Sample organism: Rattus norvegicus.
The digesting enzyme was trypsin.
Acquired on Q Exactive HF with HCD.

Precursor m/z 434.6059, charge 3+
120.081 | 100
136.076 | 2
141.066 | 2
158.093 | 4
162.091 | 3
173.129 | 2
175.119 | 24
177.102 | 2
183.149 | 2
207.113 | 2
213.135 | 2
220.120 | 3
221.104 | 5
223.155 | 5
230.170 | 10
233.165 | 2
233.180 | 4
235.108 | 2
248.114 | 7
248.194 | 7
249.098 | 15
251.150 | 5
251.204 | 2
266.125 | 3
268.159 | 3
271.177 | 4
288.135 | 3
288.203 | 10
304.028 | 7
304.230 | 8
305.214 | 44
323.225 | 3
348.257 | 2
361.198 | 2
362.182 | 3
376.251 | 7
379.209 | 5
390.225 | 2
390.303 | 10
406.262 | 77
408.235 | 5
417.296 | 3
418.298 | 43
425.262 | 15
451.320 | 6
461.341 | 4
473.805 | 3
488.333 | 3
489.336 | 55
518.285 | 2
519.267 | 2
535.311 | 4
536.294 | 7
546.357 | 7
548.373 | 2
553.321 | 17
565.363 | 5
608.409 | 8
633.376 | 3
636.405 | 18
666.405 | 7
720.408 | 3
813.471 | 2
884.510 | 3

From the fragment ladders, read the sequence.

With a charge of 3+, the precursor at m/z 434.6059 amounts to 1300.796 Da as a neutral molecule.

The y ladder begins at 19.018 (water plus a proton) and is read from the C-terminus:
y1 175.119: +156.101 = R
y2 288.203: +113.084 = L/I
y3 425.262: +137.059 = H
y4 553.321: +128.059 = Q
y5 666.405: +113.084 = L/I
y6 813.471: +147.066 = F
y7 884.510: +71.039 = A
How far from the last y ion to MH+? 417.29 = L/I with the terminal +304.21

With a proton (1.007) as the starting point, the b ladder from the N-terminus reads:
b1 418.298: +417.291 = L/I with the terminal +304.21
b2 489.336: +71.038 = A
b3 636.405: +147.069 = F

Answer: the peptide is (+304.21)-LAFIQHLR, with calculated mass 1300.794 Da. Caveat: nothing in these steps tells L from I.

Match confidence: firm
Fragment assignments: 120.081 imm F | 158.093 y1-NH3 | 175.119 y1 | 213.135 y3++ | 223.155 int. HL-CO | 251.150 int. HL | 266.125 int. QH | 271.177 y2-NH3 | 288.203 y2 | 305.214 cleaved tag | 379.209 int. IQH | 390.303 a1 | 408.235 y3-NH3 | 418.298 b1 | 425.262 y3 | 461.341 a2 | 489.336 b2 | 535.311 y4-H2O | 536.294 y4-NH3 | 553.321 y4 | 608.409 a3 | 636.405 b3 | 666.405 y5 | 813.471 y6 | 884.510 y7